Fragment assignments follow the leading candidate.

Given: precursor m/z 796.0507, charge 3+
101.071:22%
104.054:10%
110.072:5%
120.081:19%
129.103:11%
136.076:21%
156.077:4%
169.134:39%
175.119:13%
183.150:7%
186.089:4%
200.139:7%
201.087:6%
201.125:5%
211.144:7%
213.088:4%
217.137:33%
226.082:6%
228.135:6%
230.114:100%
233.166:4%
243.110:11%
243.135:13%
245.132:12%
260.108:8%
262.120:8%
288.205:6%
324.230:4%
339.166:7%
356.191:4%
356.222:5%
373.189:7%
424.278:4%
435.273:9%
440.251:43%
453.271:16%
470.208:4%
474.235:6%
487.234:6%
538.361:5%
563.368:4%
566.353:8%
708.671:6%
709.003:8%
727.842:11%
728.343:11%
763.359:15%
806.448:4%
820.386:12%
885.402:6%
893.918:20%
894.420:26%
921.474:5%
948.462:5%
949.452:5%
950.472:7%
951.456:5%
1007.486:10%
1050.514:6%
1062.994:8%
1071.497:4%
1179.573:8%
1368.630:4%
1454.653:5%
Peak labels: 175.119 y1, 288.205 y2, 435.273 y3, 563.368 y4, 806.448 y6, 921.474 y7, 1050.514 y8, 1179.573 y9, 1454.653 y12, 727.842 y12(2+), 763.359 y13(2+), 820.386 y14(2+), 893.918 y15(2+), 950.472 y16(2+), 1007.486 y17(2+), 1071.497 y18(2+), 245.132 b2, 373.189 b3, 487.234 b4, 885.402 y15-17(2+), 1062.994 y18-17(2+), 470.208 b4-17, 217.137 a2, 356.191 internal QNL, 101.071 imm. Q, 104.054 imm. M, 120.081 imm. F, 728.343 y12(2+) isotope, 894.420 y15(2+) isotope
Best hit: LMQNLFNASSTEEDNEKFLR 99%
Formula: C102H160N28O36S
Theoretical neutral mass: 2385.1271 Da
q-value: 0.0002

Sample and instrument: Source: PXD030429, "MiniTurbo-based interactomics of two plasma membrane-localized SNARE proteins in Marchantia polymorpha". The sample was sourced from Marchantia polymorpha. Digest: trypsin. Acquired on Q Exactive with HCD.